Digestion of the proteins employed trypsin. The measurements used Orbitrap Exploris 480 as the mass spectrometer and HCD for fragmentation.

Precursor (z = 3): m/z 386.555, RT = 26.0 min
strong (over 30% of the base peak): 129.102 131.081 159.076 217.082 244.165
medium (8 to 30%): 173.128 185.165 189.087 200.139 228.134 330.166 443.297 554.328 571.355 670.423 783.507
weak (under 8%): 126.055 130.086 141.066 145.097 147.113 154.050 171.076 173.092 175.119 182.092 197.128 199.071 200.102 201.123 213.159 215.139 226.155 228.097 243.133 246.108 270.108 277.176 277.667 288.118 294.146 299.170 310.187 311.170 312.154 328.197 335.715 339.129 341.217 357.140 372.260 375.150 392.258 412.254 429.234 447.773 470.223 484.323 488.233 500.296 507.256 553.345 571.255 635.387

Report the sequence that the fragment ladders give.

A precursor at m/z 386.555 with charge 3+ means a neutral mass of 1156.643 Da.

Reading from the C-terminal end, the y series starts at water plus a proton (19.018):
y1 147.113: +128.095 = K
y2 244.165: +97.052 = P
y3 372.260: +128.095 = K
y4 443.297: +71.037 = A
y5 571.355: +128.058 = Q
y6 670.423: +99.068 = V
y7 783.507: +113.084 = L/I
Taking the last y ion from MH+ leaves 374.14 = a stretch of undetermined residues

b series from the N-terminal end, starting value H+ (1.007):
b2 159.076: +158.069 = possibly A + S, or G + T
b3 246.108: +87.032 = S
b4 375.150: +129.042 = E
b5 488.233: +113.083 = L/I

These singly charged ions give only part of the sequence: [gap 158.069]SELVQAKPK. Each L may be isoleucine.

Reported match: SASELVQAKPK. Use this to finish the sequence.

- SA: calculated 158.069, observed 158.069
Total: 1156.645 Da calculated, 1156.643 Da from the precursor.

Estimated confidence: 99%
Peak identities:
mz,ion
129.102,y1-H2O
130.086,y1-NH3
131.081,a2
141.066,b2-H2O
147.113,y1
159.076,b2
185.165,int. LV-CO
189.087,int. SE-CO
199.071,int. SE-H2O
200.102,int. QA
200.139,int. AK
213.159,int. LV
215.139,int. EL-CO
217.082,int. SE
226.155,y2-H2O
228.097,b3-H2O
228.134,int. VQ
243.133,int. EL
244.165,y2
246.108,b3
270.108,int. ASE-H2O
277.667,y5-NH3^2
288.118,int. ASE
299.170,int. VQA
312.154,int. SEL-H2O
328.197,int. QAK
330.166,int. SEL
335.715,y6^2
341.217,int. LVQ
357.140,b4-H2O
372.260,y3
375.150,b4
392.258,y7^2
412.254,int. LVQA
429.234,int. SELV
443.297,y4
447.773,y8-H2O^2
470.223,b5-H2O
488.233,b5
500.296,y9^2
554.328,y5-NH3
571.355,y5
670.423,y6
783.507,y7